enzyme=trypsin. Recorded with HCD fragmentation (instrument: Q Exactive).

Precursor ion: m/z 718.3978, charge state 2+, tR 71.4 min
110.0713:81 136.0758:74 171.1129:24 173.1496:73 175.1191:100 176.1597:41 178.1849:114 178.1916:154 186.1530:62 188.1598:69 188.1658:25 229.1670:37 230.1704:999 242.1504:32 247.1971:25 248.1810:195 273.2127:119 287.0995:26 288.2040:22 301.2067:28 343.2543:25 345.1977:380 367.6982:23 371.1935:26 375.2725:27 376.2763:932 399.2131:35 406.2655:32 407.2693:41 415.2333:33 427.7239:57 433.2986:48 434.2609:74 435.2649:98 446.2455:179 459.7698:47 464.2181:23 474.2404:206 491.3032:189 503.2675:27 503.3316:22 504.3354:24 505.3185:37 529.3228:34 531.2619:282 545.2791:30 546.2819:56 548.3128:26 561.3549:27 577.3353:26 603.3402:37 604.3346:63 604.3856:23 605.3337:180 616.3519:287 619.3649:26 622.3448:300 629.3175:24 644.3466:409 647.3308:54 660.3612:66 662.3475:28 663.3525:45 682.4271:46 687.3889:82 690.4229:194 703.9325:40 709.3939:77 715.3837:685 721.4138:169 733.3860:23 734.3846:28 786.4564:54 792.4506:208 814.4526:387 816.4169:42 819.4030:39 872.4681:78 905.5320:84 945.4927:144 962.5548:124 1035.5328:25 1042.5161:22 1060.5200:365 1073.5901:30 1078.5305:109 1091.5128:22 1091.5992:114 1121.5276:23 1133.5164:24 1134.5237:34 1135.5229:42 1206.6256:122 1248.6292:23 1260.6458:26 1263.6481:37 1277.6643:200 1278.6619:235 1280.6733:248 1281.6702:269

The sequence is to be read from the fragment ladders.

Charge 2+ and m/z 718.3978 put the neutral mass of the precursor at 1434.781 Da.

From a start of water plus a proton (19.018), the y ions read from the C-terminal end:
y1 376.2763: +357.2585 = K(+229.16)
y2 491.3032: +115.0269 = D
y3 622.3448: +131.0416 = M
y4 721.4138: +99.0690 = V
y5 792.4506: +71.0368 = A
y6 905.5320: +113.0814 = L/I
y7 962.5548: +57.0228 = G
y8 1091.5992: +129.0444 = E
MH+ minus the last y ion: 344.19 = D with the terminal +229.16

b series, N-terminal end first, starting from the mass of a proton (1.007):
b1 345.1977: +344.1904 = D with the terminal +229.16
b2 474.2404: +129.0427 = E
b3 531.2619: +57.0215 = G
b4 644.3466: +113.0847 = L/I
b5 715.3837: +71.0371 = A
b6 814.4526: +99.0689 = V
b7 945.4927: +131.0401 = M
b8 1060.5200: +115.0273 = D
Final b -> MH+ less water: 357.26 = K(+229.16)

The peptide that matches is [+229.1629]-DEGLAVMDK[+229.1629], with a calculated mass of 1434.779 Da. The ladders do not distinguish L from I.

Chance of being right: 99%
Fragment ions: 376.2763: y1 | 491.3032: y2 | 622.3448: y3 | 721.4138: y4 | 792.4506: y5 | 905.5320: y6 | 962.5548: y7 | 1091.5992: y8 | 345.1977: b1 | 474.2404: b2 | 531.2619: b3 | 644.3466: b4 | 715.3837: b5 | 814.4526: b6 | 945.4927: b7 | 1060.5200: b8 | 604.3346: y3-H2O | 1073.5901: y8-H2O | 1042.5161: b8-H2O | 446.2455: a2 | 503.2675: a3 | 616.3519: a4 | 687.3889: a5 | 786.4564: a6 | 709.3939: parent-H2O++ | 171.1129: internal GL | 242.1504: internal GLA | 371.1935: internal EGLA | 230.1704: cleaved tag